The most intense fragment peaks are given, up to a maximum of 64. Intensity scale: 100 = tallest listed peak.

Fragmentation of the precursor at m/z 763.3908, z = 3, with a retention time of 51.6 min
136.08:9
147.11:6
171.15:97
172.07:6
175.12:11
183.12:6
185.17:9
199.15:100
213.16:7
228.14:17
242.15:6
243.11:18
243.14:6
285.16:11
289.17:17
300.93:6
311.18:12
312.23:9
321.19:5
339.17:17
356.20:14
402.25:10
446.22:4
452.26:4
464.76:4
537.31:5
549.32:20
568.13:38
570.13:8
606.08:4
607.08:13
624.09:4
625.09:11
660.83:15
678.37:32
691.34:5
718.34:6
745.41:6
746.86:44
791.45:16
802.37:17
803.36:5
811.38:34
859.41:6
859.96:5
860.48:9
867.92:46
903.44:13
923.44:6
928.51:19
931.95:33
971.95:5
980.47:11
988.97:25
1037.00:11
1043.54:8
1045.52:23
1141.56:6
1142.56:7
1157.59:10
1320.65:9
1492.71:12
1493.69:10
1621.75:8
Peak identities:
136.08  Imm-Y
171.15  a2
172.07  int. NG
175.12  y1
185.17  int. VL-CO
199.15  b2
213.16  int. VL
228.14  int. LN
242.15  int. GAL
243.11  int. NGA
243.14  int. LE
285.16  int. LNG
289.17  y2
312.23  b3
356.20  int. LNGA
402.25  y3
464.76  y7^2
537.31  b6-NH3
549.32  y4
660.83  y10^2
678.37  y5
718.34  y11^2
746.86  y12^2
791.45  y6
802.37  y13-H2O^2
811.38  y13^2
859.41  y14-NH3^2
867.92  y14^2
903.44  y15^2
923.44  y16-NH3^2
928.51  y7
931.95  y16^2
980.47  y17-NH3^2
988.97  y17^2
1037.00  y18-NH3^2
1043.54  y8
1045.52  y18^2
1157.59  y9
1320.65  y10
1492.71  y12
1621.75  y13
Peptide candidates:
#1 VVLNGALEGDYNDHIEFINR [almost certain, 99%]
PTMs: none; Molecular formula: C101H154N28O33; Share of listed intensity explained: 80%; Cleavages seen: 18 of 19; Order not shown by the fragments: none

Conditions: The sample: material: bacterial cells; medium: meat simulation medium; time: exponential growth phase. The digestion used trypsin. The spectra come from Q Exactive HF-X, and fragmentation was by HCD.